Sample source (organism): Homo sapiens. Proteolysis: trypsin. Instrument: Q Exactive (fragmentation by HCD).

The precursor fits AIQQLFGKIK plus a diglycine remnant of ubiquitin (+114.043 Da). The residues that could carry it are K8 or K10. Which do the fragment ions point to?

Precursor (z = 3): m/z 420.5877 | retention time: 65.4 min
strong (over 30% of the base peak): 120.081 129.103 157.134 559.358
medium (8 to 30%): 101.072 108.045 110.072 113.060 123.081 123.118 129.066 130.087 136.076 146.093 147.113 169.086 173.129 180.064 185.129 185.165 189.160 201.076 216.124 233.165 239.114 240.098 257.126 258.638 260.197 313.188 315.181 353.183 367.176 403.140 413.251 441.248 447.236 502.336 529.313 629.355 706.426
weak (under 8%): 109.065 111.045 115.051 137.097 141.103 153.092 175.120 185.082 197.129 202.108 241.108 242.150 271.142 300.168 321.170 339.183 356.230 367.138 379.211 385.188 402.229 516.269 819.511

The modified site is K8, giving AIQQLFGK(+114.04)IK. On the basis of y1 at 147.113 and y2 at 260.197, the site that fits is K8, not K10.

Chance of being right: 99%
Annotated peaks: 147.113 y1 +K, 260.197 y2 +I, 502.336 y3 +K(+114.04), 559.358 y4 +G, 706.426 y5 +F, 819.511 y6 +L, 185.129 b2 +AI, 313.188 b3 +Q, 441.248 b4 +Q, 129.103 y1-H2O, 130.087 y1-NH3, 157.134 a2, 413.251 a4, 447.236 internal-FGK(+114.04), 101.072 Q immonium, 120.081 F immonium